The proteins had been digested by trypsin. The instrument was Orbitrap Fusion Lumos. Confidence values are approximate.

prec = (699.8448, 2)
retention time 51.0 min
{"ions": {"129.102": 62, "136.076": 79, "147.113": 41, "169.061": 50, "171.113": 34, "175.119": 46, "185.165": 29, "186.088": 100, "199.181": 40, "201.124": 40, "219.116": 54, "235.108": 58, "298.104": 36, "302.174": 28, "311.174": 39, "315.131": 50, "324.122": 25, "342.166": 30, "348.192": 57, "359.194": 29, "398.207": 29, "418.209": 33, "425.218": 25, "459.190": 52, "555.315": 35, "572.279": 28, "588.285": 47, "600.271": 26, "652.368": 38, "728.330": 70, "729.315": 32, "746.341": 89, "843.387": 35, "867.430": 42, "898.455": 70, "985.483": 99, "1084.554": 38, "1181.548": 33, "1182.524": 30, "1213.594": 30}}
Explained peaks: 147.113 -> y1 +K, 425.218 -> y3 +FM, 588.285 -> y4 +Y, 898.455 -> y7 +PNV, 985.483 -> y8 +S, 1084.554 -> y9 +V, 1213.594 -> y10 +E, 186.088 -> b2 +GQ, 315.131 -> b3 +E, 129.102 -> y1-H2O, 169.061 -> b2-NH3, 298.104 -> b3-NH3, 311.174 -> internal-PNV, 398.207 -> internal-VSPN, 136.076 -> imm Y
Candidate peptides:
  GQEVSPNVYFMK (confident, 99%)
Modified residues: none
Elemental formula: C63H95N15O19S
Calculated monoisotopic mass: 1397.6649 Da
Error: +7.2 ppm
Explained intensity: 44%
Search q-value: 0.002
Precursor neutral mass: 1397.675 Da